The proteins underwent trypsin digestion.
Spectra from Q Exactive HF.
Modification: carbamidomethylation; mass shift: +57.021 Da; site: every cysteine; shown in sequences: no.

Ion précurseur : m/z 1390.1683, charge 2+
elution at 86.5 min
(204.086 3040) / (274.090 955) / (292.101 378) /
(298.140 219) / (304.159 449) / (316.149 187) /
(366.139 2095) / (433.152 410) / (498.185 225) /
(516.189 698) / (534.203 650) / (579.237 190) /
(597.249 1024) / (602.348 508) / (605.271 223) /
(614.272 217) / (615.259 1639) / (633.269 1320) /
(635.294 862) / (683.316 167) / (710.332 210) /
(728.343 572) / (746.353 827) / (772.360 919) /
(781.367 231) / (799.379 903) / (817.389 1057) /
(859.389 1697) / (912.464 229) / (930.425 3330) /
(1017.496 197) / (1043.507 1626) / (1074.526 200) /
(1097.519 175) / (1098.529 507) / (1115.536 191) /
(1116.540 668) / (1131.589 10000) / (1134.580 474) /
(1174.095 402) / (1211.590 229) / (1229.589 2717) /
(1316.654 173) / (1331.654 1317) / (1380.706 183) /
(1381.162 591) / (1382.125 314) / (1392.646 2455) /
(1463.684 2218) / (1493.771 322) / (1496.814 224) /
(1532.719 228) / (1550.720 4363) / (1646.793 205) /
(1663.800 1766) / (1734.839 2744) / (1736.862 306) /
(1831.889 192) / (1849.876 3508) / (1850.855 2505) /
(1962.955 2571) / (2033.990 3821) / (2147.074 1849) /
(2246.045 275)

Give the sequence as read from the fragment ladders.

The precursor is at m/z 1390.1683, its charge is 2+, and its neutral mass is 2778.322 Da.

y ladder (C-terminus first), start = water + proton (19.018):
y2 304.159: +285.141 = maybe E + R, or V + W; order not shown
y 635.294: +331.135 = a stretch of undetermined residues
y 772.360: +137.066 = H
y 859.389: +87.029 = S
y 930.425: +71.036 = A
y 1043.507: +113.082 = L/I
y 1229.589: +186.082 = W
y 1392.646: +163.057 = Y
y 1463.684: +71.038 = A
y 1550.720: +87.036 = S
y 1663.800: +113.080 = L/I
y 1734.839: +71.039 = A
y 1849.876: +115.037 = D
y 1962.955: +113.079 = L/I
y 2033.990: +71.035 = A
y 2147.074: +113.084 = L/I
MH+ exceeds the last y ion by 632.26, corresponding to a stretch of undetermined residues

From a start of one proton (1.007), the b ions read from the N-terminal end:
b 433.152: +432.145 = a stretch of undetermined residues
b 534.203: +101.051 = T
b 633.269: +99.066 = V
b 746.353: +113.084 = L/I
b 817.389: +71.036 = A
b 1116.540: +299.151 = maybe L/I + W; order not shown
b 1316.654: +200.114 = maybe L/I + S, or T + V; order not shown

Result: <gap 432.145>TVLALDALSAYWLASH<gap 331.135><gap 285.141>, incomplete where a mass is shown. Leu and Ile weigh the same, so both are written L.

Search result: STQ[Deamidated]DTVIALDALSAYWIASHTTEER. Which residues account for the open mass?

Gap 432.145 -> STQ[Deamidated]D (432.149)
Gap 331.135 -> TTE (331.138)
Gap 285.141 -> ER (285.144)
Peptide mass: 2778.335 Da (calculated).

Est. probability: 95%
Fragment assignments:
298.140  internal DTV-H2O
304.159  y2
316.149  internal DTV
433.152  b4
516.189  b5-H2O
534.203  b5
615.259  b6-H2O
633.269  b6
635.294  y5
728.343  b7-H2O
746.353  b7
772.360  y6
799.379  b8-H2O
817.389  b8
859.389  y7
912.464  b9-H2O
930.425  y8
1017.496  y18 2+
1043.507  y9
1098.529  b11-H2O
1116.540  b11
1211.590  y10-H2O
1229.589  y10
1316.654  b13
1381.162  precursor-H2O 2+
1392.646  y11
1463.684  y12
1550.720  y13
1646.793  y14-NH3
1663.800  y14
1734.839  y15
1831.889  b17-H2O
1849.876  y16
1962.955  y17
2033.990  y18
2147.074  y19